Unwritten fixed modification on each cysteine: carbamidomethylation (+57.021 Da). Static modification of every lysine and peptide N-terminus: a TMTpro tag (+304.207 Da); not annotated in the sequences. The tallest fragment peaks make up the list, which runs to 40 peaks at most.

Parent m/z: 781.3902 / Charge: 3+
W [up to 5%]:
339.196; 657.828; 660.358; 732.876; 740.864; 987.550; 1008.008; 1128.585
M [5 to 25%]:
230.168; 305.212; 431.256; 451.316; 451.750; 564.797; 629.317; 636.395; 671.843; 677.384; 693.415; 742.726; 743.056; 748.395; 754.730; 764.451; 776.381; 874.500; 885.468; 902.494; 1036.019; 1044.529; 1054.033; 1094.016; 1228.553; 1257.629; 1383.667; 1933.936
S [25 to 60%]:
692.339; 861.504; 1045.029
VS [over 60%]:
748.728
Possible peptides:
1. RSEPQPEEGS(+79.97)PAGGQK, probability 0.99
Elemental formula: C83[13C]14H159N24[15N]4O36P; Precursor mass error: -3.1 ppm; Intensity explained: 68%; Backbone bonds with an ion: 10 of 15; Measured neutral mass: 2341.149 Da; Residues whose order the peaks leave open: R1-E3, P4-Q5, P6-E7, G14-Q15
Marked peaks:
| m/z | ion |
|---|---|
| 451.316 | y1+ |
| 636.395 | y3+ |
| 693.415 | y4+ |
| 764.451 | y5+ |
| 861.504 | y6+ |
| 431.256 | y6++ |
| 677.384 | b3+ |
| 339.196 | b3++ |
| 902.494 | b5+ |
| 451.750 | b5++ |
| 1128.585 | b7+ |
| 564.797 | b7++ |
| 1257.629 | b8+ |
| 629.317 | b8++ |
| 657.828 | b9++ |
| 987.550 | y8-H3PO4+ |
| 671.843 | y11-H3PO4++ |
| 660.358 | b3-NH3+ |
| 885.468 | b5-NH3+ |
| 1383.667 | b10-H3PO4+ |
| 692.339 | b10-H3PO4++ |
| 740.864 | b11-H3PO4++ |
| 776.381 | b12-H3PO4++ |
| 874.500 | a5+ |
| 748.728 | prec-H3PO4+++ |
| 305.212 | whole tag |

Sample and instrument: The study covers Homo sapiens and Bos taurus. Sample conditions: strain: Expi293; material: cell line tryptic peptides; treatment: pooled quench conditions; extract: phosphopeptide enriched (Zr IMAC); pooled channels: Tris, hydroxylamine, methylamine quench. Protein digestion was performed with trypsin. Measured on Orbitrap Ascend (HCD).